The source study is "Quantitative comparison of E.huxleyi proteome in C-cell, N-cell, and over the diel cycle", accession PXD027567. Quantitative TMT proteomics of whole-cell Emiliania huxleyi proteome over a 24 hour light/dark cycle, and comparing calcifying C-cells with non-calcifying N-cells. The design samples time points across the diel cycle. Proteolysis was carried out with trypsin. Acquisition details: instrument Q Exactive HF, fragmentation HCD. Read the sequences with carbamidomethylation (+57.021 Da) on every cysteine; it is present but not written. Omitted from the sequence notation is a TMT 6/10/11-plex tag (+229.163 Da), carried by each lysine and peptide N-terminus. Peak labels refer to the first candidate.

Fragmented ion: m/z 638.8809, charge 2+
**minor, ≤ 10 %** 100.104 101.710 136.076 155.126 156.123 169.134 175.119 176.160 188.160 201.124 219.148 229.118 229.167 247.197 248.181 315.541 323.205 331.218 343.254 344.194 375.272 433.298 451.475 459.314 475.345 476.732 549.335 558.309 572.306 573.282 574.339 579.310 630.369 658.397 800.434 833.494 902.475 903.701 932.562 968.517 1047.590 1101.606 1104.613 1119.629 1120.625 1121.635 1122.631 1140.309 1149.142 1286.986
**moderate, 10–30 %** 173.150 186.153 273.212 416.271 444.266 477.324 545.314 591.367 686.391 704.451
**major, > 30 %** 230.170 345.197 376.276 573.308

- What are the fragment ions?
  230.170 tag ion, 345.197 b1, 573.308 b3, 376.276 y1, 444.266 b2, 591.367 y3, 416.271 a2, 477.324 y2, 545.314 a3, 704.451 y4, 686.391 b4, 932.562 y6, 833.494 y5, 800.434 b5, 630.369 parent-NH3 2+, 658.397 a4, 574.339 y3-NH3, 229.118 VE internal, 459.314 y2-H2O, 201.124 VE-CO internal

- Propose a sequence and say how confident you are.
  #1 DVEINTK [near certain, 99%]

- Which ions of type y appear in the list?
  y1, y2, y3, y4, y5 and y6.